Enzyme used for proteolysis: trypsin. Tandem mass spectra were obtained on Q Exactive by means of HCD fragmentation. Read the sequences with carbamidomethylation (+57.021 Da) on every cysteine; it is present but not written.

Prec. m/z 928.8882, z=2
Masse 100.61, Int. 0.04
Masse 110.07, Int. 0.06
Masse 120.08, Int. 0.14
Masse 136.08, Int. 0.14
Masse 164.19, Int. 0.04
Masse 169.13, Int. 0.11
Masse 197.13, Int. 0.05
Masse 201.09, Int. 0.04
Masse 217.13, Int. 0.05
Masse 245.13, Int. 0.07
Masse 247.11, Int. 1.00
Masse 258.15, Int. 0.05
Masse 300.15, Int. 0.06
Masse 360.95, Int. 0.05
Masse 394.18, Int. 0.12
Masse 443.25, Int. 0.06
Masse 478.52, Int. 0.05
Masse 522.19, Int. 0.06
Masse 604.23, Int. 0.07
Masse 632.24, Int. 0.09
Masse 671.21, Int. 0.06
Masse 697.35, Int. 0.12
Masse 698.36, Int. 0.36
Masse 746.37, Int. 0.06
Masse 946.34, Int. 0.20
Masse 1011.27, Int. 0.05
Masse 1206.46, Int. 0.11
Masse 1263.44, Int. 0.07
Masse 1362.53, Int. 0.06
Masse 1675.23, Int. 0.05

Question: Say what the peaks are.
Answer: y2+ = 247.11, b7+ = 946.34, F immonium = 120.08, Y immonium = 136.08, y3+ = 394.18, b9+ = 1206.46, b10++ = 632.24, internal-FP = 245.13, b11+ = 1362.53, b8++ = 522.19, H immonium = 110.07, internal-GVT = 258.15, internal-FP-CO = 217.13

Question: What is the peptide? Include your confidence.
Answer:
  FQHCEEDPYGVTFPM 99%

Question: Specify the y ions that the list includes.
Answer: y2 and y3.

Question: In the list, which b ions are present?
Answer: b7, b8, b9, b10 and b11.

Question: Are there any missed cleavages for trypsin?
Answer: It has none.